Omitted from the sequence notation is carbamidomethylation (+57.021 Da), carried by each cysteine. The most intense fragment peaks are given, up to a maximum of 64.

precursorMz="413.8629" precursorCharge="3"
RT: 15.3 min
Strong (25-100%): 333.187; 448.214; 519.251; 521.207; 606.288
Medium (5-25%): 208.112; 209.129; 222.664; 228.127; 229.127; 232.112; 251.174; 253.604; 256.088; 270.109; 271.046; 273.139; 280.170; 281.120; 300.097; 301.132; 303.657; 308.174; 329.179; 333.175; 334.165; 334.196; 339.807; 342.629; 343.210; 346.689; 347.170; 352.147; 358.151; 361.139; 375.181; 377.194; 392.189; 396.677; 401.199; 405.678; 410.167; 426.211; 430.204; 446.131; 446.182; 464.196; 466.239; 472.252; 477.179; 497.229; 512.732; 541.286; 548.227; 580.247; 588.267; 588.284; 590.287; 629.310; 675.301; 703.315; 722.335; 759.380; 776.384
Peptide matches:
1. YYHGLSADSAR [confident]
Modifications: none
Calculated monoisotopic mass: 1238.5680 Da
Explained intensity: 46%
Backbone bonds with an ion: 6 of 10
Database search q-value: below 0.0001
Source protein: Peptidoglycan glycosyltransferase MrdB (rodA, A0A0H3C9W3)
Protein's organism: Caulobacter vibrioides
Measured neutral mass: 1238.567 Da
Peaks accounted for:
m/z 448.21: y4
m/z 519.25: y5
m/z 521.21: b4
m/z 333.19: y3
m/z 606.29: y6
m/z 776.38: y8
m/z 358.15: YHG internal
m/z 446.18: b3-H2O
m/z 308.17: HGL internal
m/z 430.20: y4-H2O
m/z 588.27: y6-H2O
m/z 464.20: b3
m/z 229.13: y2-NH3
m/z 703.32: b6-H2O
m/z 329.18: GLSA internal

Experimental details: The biological source of the sample is Caulobacter vibrioides NA1000. Sample conditions: strain: NA1000; medium: PYE. Enzymatic digestion was performed using trypsin. The mass spectrometer was timsTOF Pro.